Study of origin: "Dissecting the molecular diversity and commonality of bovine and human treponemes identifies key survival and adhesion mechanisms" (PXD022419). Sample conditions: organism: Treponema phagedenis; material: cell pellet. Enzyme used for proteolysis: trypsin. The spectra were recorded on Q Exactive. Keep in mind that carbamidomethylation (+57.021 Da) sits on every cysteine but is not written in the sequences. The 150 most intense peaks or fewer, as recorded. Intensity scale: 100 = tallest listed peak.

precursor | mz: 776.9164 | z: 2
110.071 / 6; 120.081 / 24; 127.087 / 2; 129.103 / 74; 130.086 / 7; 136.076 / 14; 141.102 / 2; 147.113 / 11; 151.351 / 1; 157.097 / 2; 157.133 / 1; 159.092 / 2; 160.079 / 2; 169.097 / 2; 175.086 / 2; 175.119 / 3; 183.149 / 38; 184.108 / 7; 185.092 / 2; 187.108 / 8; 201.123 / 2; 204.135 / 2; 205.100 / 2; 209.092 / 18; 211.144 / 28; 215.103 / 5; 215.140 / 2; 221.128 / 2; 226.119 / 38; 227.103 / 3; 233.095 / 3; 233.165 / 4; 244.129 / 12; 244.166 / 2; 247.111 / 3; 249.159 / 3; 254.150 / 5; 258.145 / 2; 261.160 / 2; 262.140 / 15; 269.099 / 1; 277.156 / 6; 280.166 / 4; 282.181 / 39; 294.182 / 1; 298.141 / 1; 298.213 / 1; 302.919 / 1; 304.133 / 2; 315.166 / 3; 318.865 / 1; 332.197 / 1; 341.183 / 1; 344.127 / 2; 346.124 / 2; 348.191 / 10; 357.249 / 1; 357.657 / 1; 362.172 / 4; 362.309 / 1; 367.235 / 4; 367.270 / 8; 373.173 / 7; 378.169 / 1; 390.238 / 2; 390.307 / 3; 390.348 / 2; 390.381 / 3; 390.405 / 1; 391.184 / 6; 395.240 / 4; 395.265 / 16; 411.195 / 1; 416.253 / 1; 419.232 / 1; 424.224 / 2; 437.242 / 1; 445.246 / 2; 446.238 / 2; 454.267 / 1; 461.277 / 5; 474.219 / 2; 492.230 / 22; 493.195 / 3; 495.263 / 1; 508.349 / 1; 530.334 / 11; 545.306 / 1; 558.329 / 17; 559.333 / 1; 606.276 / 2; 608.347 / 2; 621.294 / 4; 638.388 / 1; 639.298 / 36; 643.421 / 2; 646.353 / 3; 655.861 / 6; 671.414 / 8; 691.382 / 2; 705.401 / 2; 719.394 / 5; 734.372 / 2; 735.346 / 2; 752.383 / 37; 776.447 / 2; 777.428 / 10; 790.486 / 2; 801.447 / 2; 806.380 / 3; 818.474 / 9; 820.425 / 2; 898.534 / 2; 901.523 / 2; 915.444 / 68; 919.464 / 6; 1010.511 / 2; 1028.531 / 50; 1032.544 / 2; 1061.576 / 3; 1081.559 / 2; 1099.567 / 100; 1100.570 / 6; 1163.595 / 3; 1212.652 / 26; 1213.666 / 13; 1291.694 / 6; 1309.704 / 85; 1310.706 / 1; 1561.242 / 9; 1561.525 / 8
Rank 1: DKPLALYLFTEDK (99%)
Modified residues: none; Share of listed intensity explained: 77%; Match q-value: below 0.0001
Annotation:
  147.113 y1
  262.140 y2
  391.184 y3
  492.230 y4
  639.298 y5
  752.383 y6
  915.444 y7
  1028.531 y8
  1099.567 y9
  1212.652 y10
  1309.704 y11
  244.129 b2
  341.183 b3
  454.267 b4
  638.388 b6
  801.447 b7
  1291.694 b11
  646.353 b11(2+)
  129.103 y1-H2O
  130.086 y1-NH3
  373.173 y3-H2O
  474.219 y4-H2O
  621.294 y5-H2O
  734.372 y6-H2O
  1010.511 y8-H2O
  1081.559 y9-H2O
  226.119 b2-H2O
  227.103 b2-NH3
  437.242 b4-NH3
  183.149 internal-PL-CO
  211.144 internal-PL
  233.165 internal-LF-CO
  249.159 internal-LY-CO
  261.160 internal-LF
  277.156 internal-LY
  282.181 internal-PLA
  298.213 internal-LAL
  346.124 internal-TED
  348.191 internal-ALY
  378.169 internal-FTE
  390.238 internal-LYL
  395.265 internal-PLAL
  424.224 internal-YLF
  461.277 internal-LALY
  493.195 internal-FTED
  558.329 internal-PLALY
  671.414 internal-PLALYL
  120.081 F immonium
  136.076 Y immonium
  559.333 internal-PLALY+i
  1100.570 y9+i
  1310.706 y11+i